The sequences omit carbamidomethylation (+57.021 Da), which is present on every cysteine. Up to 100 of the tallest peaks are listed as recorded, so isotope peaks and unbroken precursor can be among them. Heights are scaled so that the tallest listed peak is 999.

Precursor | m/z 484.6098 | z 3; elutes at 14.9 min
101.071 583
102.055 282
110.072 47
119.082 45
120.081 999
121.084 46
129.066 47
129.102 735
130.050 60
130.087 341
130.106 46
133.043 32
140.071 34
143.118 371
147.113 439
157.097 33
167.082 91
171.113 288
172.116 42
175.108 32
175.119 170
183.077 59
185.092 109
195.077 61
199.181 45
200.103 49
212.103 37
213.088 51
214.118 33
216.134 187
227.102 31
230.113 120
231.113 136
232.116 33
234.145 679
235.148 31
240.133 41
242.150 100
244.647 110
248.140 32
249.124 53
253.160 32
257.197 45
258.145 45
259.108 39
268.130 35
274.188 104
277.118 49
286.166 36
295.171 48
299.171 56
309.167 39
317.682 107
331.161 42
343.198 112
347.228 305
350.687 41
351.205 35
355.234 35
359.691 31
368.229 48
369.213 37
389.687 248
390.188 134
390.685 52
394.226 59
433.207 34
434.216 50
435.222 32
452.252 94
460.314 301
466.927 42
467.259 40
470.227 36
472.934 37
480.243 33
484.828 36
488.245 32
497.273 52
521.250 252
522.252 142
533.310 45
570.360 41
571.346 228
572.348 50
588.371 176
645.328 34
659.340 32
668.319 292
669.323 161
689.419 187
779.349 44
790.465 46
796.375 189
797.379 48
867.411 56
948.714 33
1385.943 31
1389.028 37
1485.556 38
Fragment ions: 120.081: immonium F, 129.102: b2++, 234.145: y2, 101.071: immonium Q, 147.113: y1, 130.087: y1-NH3, 347.228: y3, 460.314: y4, 102.055: immonium E, 571.346: y5-NH3, 689.419: y6, 216.134: y2-H2O, 588.371: y5, 230.113: TQ internal, 343.198: TQL internal, 242.150: QL internal, 249.124: EF-CO internal, 572.348: y5-NH3 isotope, 277.118: EF internal, 368.229: b3-H2O, 790.465: y7, 121.084: immonium F isotope, 258.145: KE internal, 257.197: b2, 533.310: b4, 331.161: TTQ internal, 240.133: KE-H2O internal, 570.360: y5-H2O, 259.108: EF-H2O internal, 369.213: b3-NH3, 212.103: TQ-H2O internal, 355.234: QLL internal, 645.328: b5-NH3, 488.245: b8-NH3++, 235.148: y2 isotope
Candidate sequences:
1. KKEFETTQLLSK - 99%
Explained intensity: 57%; Backbone bonds with an ion: 9 of 11; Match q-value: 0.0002; Observed mass: 1450.808 Da

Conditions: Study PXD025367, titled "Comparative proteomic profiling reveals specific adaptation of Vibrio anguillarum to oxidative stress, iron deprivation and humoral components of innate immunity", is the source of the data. Cultures in LB with 2% salt (LBs20) at 25°C harvested at several OD600 values or grown in M9va with salmon serum; pellet and secretome separated, bead homogenization, TCA precipitation, trypsin digestion, nanoLC-MS/MS on Ultimate 3000 with Q Exactive. Conditions of this sample: organism: Vibrio anguillarum. Proteins were digested with trypsin. Measured on Q Exactive (HCD).